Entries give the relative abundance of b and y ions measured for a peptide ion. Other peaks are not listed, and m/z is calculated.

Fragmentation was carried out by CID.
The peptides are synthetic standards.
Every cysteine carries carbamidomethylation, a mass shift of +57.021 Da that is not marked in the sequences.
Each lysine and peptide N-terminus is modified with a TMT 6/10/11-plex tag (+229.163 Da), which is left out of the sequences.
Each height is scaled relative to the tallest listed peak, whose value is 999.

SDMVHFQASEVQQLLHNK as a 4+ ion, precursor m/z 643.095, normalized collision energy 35
247.492 10 y4(3+)
285.187 20 y5(3+)
314.192 120 y3(2+)
317.202 10 b1
370.559 10 y7(3+)
370.734 60 y4(2+)
376.276 529 y1
400.202 380 b5(2+)
403.582 10 y8(3+)
427.276 40 y5(2+)
432.229 130 b2
446.596 30 y9(3+)
473.736 230 b6(2+)
475.607 70 y10(3+)
490.319 450 y2
491.306 130 y6(2+)
499.286 50 y11(3+)
537.766 340 b7(2+)
541.972 80 y12(3+)
555.335 70 y7(2+)
563.270 210 b3
573.284 270 b8(2+)
590.995 120 y13(3+)
604.869 170 y8(2+)
616.800 150 b9(2+)
627.378 999 y3
662.338 639 b4
669.391 130 y9(2+)
681.321 320 b10(2+)
694.021 150 b16(3+)
712.907 200 y10(2+)
713.384 410 y16(3+)
730.856 330 b11(2+)
732.035 110 b17(3+)
740.462 230 y4
748.425 539 y11(2+)
751.726 70 y17(3+)
794.885 160 b12(2+)
799.397 270 b5
812.454 310 y12(2+)
853.546 60 y5
858.914 240 b13(2+)
885.989 420 y13(2+)
915.456 290 b14(2+)
946.465 40 b6
954.518 30 y14(2+)
971.998 100 b15(2+)
981.604 30 y6
1004.052 10 y15(2+)
1040.528 10 b16(2+)
1074.524 30 b7
1097.549 10 b17(2+)
1109.663 20 y7
1127.086 20 y17(2+)

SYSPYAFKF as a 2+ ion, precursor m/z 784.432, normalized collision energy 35
317.202 190 b1
452.760 140 y5(2+)
480.266 320 b2
523.344 270 y2
567.298 589 b3
664.350 10 b4
670.413 290 y3
701.892 859 b8(2+)
741.450 200 y4
827.414 170 b5
898.451 230 b6
904.513 90 y5
1001.566 999 y6
1045.519 180 b7
1088.598 390 y7
1251.661 210 y8

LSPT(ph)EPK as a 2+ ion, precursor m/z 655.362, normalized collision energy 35
343.254 250 b1
376.276 150 y1
430.286 569 b2
473.328 999 y2
484.239 20 y6(2+)
527.339 80 b3
602.371 639 y3
708.353 110 b4
783.385 180 y4
837.396 320 b5
880.438 190 y5
934.448 20 b6
967.470 70 y6

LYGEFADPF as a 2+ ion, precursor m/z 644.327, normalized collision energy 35
263.139 539 y2
343.254 20 b1
378.166 90 y3
449.203 10 y4
506.318 20 b2
563.339 10 b3
596.271 40 y5
692.382 50 b4
725.314 10 y6
782.336 10 y7
839.450 30 b5
910.487 140 b6
945.399 10 y8
1025.514 999 b7